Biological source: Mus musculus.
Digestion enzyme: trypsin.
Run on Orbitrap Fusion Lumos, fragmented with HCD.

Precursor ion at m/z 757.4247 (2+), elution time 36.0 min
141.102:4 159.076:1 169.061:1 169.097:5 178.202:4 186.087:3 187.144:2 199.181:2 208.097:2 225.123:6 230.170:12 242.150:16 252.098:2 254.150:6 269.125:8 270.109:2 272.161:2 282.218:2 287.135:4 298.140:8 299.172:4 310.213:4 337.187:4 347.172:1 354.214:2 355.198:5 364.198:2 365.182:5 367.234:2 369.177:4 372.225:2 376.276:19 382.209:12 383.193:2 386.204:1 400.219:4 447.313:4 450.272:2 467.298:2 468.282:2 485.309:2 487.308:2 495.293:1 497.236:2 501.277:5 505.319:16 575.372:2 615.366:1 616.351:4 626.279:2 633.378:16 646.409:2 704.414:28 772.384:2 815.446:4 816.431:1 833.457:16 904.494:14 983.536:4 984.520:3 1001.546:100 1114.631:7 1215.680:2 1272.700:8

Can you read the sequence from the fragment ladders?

At charge 2+, a precursor m/z of 757.4247 gives a neutral mass of 1512.835 Da.

y ions: C-terminus first, starting mass water plus a proton (19.018):
y1 376.276: +357.258 = K(+229.16)
y2 505.319: +129.043 = E
y3 633.378: +128.059 = Q
y4 704.414: +71.036 = A
y5 833.457: +129.043 = E
y6 904.494: +71.037 = A
y7 1001.546: +97.052 = P
y8 1114.631: +113.085 = L/I
y9 1215.680: +101.049 = T
y10 1272.700: +57.020 = G
MH+ - last y ion: 241.14 = a gap consistent with L/I + Q

b series read N-terminus first; origin at a proton (1.007):
b2 242.150: +241.143 = a gap consistent with L/I + Q
b3 299.172: +57.022 = G
b4 400.219: +101.047 = T

Sequence with mass gaps: [241.143]GTLPAEAQEK[+229.1629]. L stands for leucine or isoleucine, which have the same mass.

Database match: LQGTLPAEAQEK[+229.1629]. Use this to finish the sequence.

241.143 = LQ (calculated 241.143)
Total: 1512.835 Da calculated, 1512.835 Da from the precursor.

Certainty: high, 99%
Fragment annotation: {"y(7)": 1001.546, "y(4)": 704.414, "y(1)": 376.276, "y(2)": 505.319, "y(3)": 633.378, "b(2)": 242.150, "y(5)": 833.457, "y(6)": 904.494, "tag ion": 230.170, "b(4)-H2O": 382.209, "internal-QGT-H2O": 269.125, "y(10)": 1272.700, "internal-PAE": 298.140, "y(8)": 1114.631, "internal-GTL-H2O": 254.150, "b(2)-NH3": 225.123, "internal-PA": 169.097, "y(7) 2+": 501.277, "y(3)-NH3": 616.351, "internal-PAEA": 369.177, "b(3)": 299.172, "internal-QGT": 287.135, "y(7)-H2O": 983.536, "internal-PA-CO": 141.102, "y(5)-H2O": 815.446, "b(4)": 400.219, "internal-QG": 186.087, "y(7)-NH3": 984.520, "b(4)-NH3": 383.193, "a(4)": 372.225, "internal-PAEAQ": 497.236, "internal-GTL": 272.161, "internal-PAEAQE": 626.279, "y(2)-H2O": 487.308, "y(9)": 1215.680, "b(5)-H2O": 495.293, "y(3)-H2O": 615.366, "internal-GT": 159.076, "y(5)-NH3": 816.431}